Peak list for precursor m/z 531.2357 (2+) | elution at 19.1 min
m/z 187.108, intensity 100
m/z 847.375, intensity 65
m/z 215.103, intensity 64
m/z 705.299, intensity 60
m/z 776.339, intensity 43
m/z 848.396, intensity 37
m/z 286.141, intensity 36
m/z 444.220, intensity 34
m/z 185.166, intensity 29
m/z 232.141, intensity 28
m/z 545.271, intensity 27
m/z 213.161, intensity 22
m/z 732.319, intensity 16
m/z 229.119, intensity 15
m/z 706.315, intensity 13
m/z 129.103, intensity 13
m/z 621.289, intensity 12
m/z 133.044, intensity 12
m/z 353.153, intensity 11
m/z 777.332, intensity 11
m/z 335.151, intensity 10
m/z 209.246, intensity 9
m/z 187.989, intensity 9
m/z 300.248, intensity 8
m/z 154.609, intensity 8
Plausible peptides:
- DVAAC(cam)TPDGR, 99%
Elemental formula: C41H68N14O17S
Theoretical neutral mass: 1060.4608 Da
Mass error: -3.7 ppm
Matched intensity: 69%
Protein's organism: Aspergillus oryzae
Neutral mass: 1060.457 Da
Residues whose order the peaks leave open: D1-V2, P7-D8, G9-R10
Assigned peaks: 133.044 -> imm(C(cam)), 187.108 -> a2, 215.103 -> b2, 232.141 -> y2, 286.141 -> b3, 353.153 -> y6^2, 444.220 -> y4, 545.271 -> y5, 705.299 -> y6, 776.339 -> y7, 847.375 -> y8

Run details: The study covers Lathyrus oleraceus and Aspergillus oryzae RIB40. Sample details: material: aqueous extract of colonized pea; time: 7 days; medium: whole yellow pea (solid-state fermentation). Digestion protease: trypsin. Acquisition was done on Orbitrap Exploris 480.